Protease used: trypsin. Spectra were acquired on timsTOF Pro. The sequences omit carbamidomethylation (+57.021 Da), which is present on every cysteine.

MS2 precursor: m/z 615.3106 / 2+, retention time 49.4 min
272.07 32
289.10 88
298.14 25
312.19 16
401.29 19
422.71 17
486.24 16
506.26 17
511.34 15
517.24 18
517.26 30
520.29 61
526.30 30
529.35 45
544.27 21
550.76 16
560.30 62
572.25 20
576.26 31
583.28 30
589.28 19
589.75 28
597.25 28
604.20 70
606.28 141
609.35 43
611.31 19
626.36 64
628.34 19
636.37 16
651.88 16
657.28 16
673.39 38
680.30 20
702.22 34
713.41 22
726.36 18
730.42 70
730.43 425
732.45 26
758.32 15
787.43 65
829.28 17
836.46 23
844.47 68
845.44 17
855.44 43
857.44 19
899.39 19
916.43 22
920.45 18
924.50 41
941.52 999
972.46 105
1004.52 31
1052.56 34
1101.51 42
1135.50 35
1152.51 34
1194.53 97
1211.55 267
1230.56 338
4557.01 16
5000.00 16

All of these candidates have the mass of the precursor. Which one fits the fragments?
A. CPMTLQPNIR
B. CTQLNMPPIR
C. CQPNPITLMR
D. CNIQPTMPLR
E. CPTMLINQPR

C

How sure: 99%
Fragment annotation:
y_4+	520.29
y_6+	730.43
y_7+	844.47
y_8+	941.52
b_2+	289.10
b_5+	597.25
y_6-NH3+	713.41
y_8-NH3+	924.50
y_9-NH3+	1052.56
b_2-NH3+	272.07
int PNPITL	636.37